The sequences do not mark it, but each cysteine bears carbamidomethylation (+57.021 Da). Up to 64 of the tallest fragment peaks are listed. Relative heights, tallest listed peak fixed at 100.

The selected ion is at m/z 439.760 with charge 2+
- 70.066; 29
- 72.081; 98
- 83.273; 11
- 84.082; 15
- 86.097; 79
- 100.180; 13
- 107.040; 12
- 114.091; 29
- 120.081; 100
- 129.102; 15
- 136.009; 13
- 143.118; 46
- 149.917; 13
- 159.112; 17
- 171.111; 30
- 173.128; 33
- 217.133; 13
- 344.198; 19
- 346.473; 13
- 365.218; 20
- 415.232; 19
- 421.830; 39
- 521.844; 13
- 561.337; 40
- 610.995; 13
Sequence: VAFPVFAK - 95%
PTMs: none; Calculated monoisotopic mass: 877.5062 Da; Matched intensity: 58%; Bonds covered: 4 of 7; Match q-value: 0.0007; Source protein: Colanic acid exporter (BATR1942_15695, A0ABN3ZG66); Position in protein: 268-275; Species: Bacillus atrophaeus; Measured neutral mass: 877.505 Da
Ions assigned:
- 70.07: immonium P
- 72.08: immonium V
- 84.08: immonium K-NH3
- 120.08: immonium F
- 129.10: y1-H2O
- 143.12: a2
- 171.11: b2
- 344.20: FPV internal
- 365.22: y3
- 415.23: b4
- 561.34: y5

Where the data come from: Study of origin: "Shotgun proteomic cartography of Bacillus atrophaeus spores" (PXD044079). The sample was prepared from Bacillus atrophaeus ATCC 9372. Proteins were cut into peptides with trypsin. Measurements were performed with Q Exactive HF as the instrument.